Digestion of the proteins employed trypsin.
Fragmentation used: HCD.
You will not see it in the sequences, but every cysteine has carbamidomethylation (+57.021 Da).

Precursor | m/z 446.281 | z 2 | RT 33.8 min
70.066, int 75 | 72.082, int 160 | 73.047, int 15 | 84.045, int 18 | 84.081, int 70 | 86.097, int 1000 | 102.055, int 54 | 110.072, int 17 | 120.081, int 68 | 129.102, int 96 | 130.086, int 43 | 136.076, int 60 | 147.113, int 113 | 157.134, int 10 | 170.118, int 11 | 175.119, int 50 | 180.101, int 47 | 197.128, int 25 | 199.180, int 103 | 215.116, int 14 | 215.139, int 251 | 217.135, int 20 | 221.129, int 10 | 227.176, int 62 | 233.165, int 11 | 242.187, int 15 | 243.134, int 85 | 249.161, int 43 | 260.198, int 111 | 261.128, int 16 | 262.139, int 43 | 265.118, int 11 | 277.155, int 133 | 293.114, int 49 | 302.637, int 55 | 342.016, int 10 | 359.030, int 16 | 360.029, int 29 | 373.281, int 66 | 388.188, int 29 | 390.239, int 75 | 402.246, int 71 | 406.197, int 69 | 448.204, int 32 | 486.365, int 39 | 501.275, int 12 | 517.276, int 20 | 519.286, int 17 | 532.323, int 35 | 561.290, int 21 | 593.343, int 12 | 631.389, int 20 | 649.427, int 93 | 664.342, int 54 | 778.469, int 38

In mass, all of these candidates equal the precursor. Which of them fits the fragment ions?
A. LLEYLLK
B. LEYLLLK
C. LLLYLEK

LEYLLLK, labeled B. b and y ion matches: 6 for A, 9 for B and 3 for C.

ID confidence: 98%
Assignments: {"L/I immonium": 86.097, "a2": 215.139, "int YL": 277.155, "y1": 147.113, "y2": 260.198, "int LL-28": 199.180, "y1-18": 129.102, "y5": 649.427, "b2": 243.134, "int YLL": 390.239, "K-17 immonium": 84.081, "b3": 406.197, "y3": 373.281, "int LL": 227.176, "Y immonium": 136.076, "E immonium": 102.055, "int EY": 293.114, "y1-17": 130.086, "int YL-28": 249.161, "y4": 486.365, "y6": 778.469, "b3-18": 388.188, "E-18 immonium": 84.045, "b4": 519.286, "y2-18": 242.187, "b4-18": 501.275, "int EY-28": 265.118}